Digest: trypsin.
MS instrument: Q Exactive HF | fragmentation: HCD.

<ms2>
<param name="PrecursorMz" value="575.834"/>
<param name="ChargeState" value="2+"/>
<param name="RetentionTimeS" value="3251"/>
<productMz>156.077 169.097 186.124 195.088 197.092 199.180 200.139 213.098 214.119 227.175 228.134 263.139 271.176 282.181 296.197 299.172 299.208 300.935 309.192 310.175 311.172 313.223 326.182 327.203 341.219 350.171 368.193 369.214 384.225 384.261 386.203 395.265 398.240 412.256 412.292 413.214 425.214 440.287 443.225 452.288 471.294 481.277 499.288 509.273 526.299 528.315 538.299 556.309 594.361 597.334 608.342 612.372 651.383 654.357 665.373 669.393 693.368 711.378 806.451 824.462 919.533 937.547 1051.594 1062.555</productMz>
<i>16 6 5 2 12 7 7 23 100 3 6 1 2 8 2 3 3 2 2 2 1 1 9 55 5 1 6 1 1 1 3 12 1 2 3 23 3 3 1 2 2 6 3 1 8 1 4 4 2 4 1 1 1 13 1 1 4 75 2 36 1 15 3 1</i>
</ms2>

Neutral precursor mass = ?
Mass (neutral) 1149.653 Da, computed as (m/z − 1.00728) × 2.

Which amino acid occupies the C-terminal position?
Histidine, symbol H.

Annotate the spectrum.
{"156.077": "y(1) +H", "213.098": "y(2) +G", "326.182": "y(3) +L", "413.214": "y(4) +S", "526.299": "y(5) +I", "597.334": "y(6) +A", "299.172": "y(6)^2", "654.357": "y(7) +G", "711.378": "y(8) +G", "824.462": "y(9) +L", "937.547": "y(10) +L", "1051.594": "y(11) +N", "214.119": "b(2) +VN", "327.203": "b(3) +L", "440.287": "b(4) +L", "195.088": "y(2)-H2O", "693.368": "y(8)-H2O", "806.451": "y(9)-H2O", "919.533": "y(10)-H2O", "197.092": "b(2)-NH3", "309.192": "b(3)-H2O", "310.175": "b(3)-NH3", "608.342": "b(7)-NH3", "186.124": "a(2)", "299.208": "a(3)", "412.292": "a(4)", "199.180": "internal-LL-CO", "200.139": "internal-NL-CO", "227.175": "internal-LL", "228.134": "internal-NL", "341.219": "internal-NLL", "398.240": "internal-NLLG"}

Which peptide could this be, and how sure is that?
VNLLGGAISLGH [99%]

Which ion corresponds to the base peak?
It is b(2) at m/z 214.119: the first 2 residues (VN), charge 1+.

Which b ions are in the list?
b2, b3 and b4.

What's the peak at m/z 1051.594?
Peak at m/z 1051.594, assigned y(11): the last 11 residues (NLLGGAISLGH), charge 1+.

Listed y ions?
y1, y2, y3, y4, y5, y6, y7, y8, y9, y10 and y11.